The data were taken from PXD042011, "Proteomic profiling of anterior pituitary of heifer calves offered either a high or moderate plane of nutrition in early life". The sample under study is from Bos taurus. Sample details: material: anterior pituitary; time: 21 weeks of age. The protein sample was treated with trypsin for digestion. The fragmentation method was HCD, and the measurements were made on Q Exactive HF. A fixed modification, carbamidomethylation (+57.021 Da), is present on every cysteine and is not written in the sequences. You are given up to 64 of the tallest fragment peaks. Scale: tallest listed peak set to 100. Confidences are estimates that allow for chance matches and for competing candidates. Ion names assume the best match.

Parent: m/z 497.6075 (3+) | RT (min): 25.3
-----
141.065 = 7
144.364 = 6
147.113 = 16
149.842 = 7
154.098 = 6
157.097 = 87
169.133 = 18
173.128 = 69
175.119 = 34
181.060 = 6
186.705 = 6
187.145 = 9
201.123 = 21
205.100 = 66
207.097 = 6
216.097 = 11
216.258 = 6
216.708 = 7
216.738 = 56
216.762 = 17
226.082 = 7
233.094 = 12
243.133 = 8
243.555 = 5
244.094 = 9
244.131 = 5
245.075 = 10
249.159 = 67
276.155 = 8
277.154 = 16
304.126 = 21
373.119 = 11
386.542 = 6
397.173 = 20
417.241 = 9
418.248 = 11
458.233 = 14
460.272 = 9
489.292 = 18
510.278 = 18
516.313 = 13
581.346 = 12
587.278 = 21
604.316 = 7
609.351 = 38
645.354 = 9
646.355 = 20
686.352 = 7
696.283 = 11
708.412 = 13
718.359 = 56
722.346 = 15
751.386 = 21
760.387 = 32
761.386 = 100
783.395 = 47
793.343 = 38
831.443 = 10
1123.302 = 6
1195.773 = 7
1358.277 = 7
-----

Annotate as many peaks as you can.
y1: 175.119
y4: 458.233
y5: 587.278
y6: 686.352
y7: 783.395
b5: 510.278
b6: 609.351
b7: 708.412

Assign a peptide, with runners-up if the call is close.
AGRPQVVPVEGPER
Posterior probability: 0.99

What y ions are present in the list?
y1, y4, y5, y6 and y7.

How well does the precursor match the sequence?
The m/z calculates to 497.6073, so the error is +0.4 ppm.

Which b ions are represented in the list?
b5, b6 and b7.

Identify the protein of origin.
Tenascin XB (TNXB, A0AAA9RSG2), residues 1441 to 1454.